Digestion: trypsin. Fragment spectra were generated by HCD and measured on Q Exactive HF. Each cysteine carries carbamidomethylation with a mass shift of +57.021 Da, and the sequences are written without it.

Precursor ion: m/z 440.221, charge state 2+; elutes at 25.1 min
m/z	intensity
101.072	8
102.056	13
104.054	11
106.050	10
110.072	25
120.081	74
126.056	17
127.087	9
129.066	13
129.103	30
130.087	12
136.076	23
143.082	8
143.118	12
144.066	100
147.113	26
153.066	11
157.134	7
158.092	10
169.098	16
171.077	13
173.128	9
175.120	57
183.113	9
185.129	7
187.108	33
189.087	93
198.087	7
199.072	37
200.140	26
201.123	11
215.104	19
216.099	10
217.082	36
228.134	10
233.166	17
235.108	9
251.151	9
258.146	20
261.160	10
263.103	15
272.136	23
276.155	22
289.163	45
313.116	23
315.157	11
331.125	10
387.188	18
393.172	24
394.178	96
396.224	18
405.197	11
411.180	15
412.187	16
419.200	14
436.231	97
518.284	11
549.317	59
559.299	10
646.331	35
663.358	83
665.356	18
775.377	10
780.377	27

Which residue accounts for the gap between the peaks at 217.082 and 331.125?
The residue mass of asparagine (N) is 114.043, which matches the gap of 114.043.

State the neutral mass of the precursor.
The neutral mass is 878.427 Da, from (m/z − 1.00728) × 2.

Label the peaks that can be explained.
y(1) +R: 175.12
y(2) +N: 289.16
y(3) +F: 436.23
y(4) +L: 549.32
y(5) +N: 663.36
b(2) +DT: 217.08
b(3) +N: 331.13
y(1)-NH3: 158.09
y(2)-NH3: 272.14
y(5)-NH3: 646.33
b(2)-H2O: 199.07
b(3)-H2O: 313.12
a(2): 189.09
internal TN-H2O: 198.09
internal NL-CO: 200.14
internal TN: 216.10
internal NL: 228.13
internal LF-CO: 233.17
internal LF: 261.16
imm. F: 120.08

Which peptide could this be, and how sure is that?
{"DTNLFNR": "98%"}

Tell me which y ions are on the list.
y1, y2, y3, y4 and y5.

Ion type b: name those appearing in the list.
b2 and b3.

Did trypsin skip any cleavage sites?
No missed cleavages.

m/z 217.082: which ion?
m/z 217.082 is assigned as b(2), that is, the first 2 residues (DT), charge 1+.